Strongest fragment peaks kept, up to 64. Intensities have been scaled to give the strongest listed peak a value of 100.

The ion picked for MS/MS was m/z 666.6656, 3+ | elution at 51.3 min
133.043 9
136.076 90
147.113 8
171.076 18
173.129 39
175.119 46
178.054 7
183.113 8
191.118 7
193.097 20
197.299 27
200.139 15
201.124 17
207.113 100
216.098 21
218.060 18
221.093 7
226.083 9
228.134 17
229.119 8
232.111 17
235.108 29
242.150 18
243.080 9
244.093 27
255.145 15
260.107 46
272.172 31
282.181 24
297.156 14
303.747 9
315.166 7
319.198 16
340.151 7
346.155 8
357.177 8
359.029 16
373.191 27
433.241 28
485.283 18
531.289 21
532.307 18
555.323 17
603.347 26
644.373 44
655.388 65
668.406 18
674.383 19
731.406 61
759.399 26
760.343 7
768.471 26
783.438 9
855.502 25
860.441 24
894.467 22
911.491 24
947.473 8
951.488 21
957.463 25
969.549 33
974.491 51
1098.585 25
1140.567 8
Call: VC(cam)LLGC(cam)GVSTGYGAAVNTAK (high)
Precursor mass error: +2.0 ppm; Share of listed intensity explained: 33%; Cleavages seen: 12 of 19; Measured neutral mass: 1996.975 Da; Residues the ladder does not order: V1-C2, L4-G7, V8-T10, T18-A19
Peaks accounted for: Y immonium (136.076) | y8+ (731.406) | b2+ (260.107) | y4+ (433.241) | b3+ (373.191) | y6+ (603.347) | y9+ (894.467) | y10+ (951.488) | y7+ (674.383) | int. AAV (242.150) | y5+ (532.307) | y2-NH3+ (201.124) | a2+ (232.111) | y3+ (319.198) | y2-H2O+ (200.139) | int. VNT-H2O (297.156) | C(cam) immonium (133.043) | y1+ (147.113) | int. VNT (315.166) | b7+ (760.343)

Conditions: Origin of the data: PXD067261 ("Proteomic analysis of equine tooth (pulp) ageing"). The sample under study is from Equus caballus. Sample conditions: material: dental pulp of cheek tooth; extract: guanidine hydrochloride extract. The digesting enzyme was trypsin. The instrument in this experiment was Q Exactive HF.